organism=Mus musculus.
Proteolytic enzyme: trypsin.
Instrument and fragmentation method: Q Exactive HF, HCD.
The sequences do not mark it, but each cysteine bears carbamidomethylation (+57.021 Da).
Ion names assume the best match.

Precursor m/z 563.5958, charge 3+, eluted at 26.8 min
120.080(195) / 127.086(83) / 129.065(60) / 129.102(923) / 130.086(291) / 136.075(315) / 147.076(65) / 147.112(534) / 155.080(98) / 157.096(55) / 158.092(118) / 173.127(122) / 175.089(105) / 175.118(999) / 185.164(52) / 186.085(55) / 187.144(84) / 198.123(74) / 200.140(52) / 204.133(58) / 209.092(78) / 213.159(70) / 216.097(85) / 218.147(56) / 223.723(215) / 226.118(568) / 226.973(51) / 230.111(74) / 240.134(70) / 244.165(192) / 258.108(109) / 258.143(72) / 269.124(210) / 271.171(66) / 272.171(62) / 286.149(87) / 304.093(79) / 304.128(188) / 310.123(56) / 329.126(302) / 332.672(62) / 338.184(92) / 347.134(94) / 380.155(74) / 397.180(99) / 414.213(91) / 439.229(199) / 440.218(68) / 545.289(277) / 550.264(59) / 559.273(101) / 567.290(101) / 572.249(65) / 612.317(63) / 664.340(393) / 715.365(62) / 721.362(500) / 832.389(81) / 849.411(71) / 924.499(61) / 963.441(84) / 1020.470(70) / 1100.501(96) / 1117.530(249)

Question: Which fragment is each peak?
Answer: {"y(1) +R": 175.12, "y(2) +Y": 338.18, "y(3) +T": 439.23, "y(4) +Q": 567.29, "y(5) +P": 664.34, "y(5)^2": 332.67, "y(6) +G": 721.36, "y(7) +Q": 849.41, "y(9) +GN": 1020.47, "y(10) +P": 1117.53, "y(10)^2": 559.27, "b(3) +MSQ": 347.13, "b(5) +PQ": 572.25, "y(1)-17": 158.09, "y(4)-17": 550.26, "y(7)-17": 832.39, "y(10)-17": 1100.50, "b(3)-18": 329.13, "internal-PGN": 269.12, "internal-QPGN": 397.18, "immonium Y": 136.08}

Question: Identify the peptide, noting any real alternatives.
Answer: MSQPQPGNQGPQTYR
Confidence in the match: near certain, 99%

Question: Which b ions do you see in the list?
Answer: b3 and b5.

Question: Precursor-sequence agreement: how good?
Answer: Against the calculated m/z of 563.5985, the error is -4.8 ppm.

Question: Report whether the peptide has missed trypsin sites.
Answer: No missed cleavages.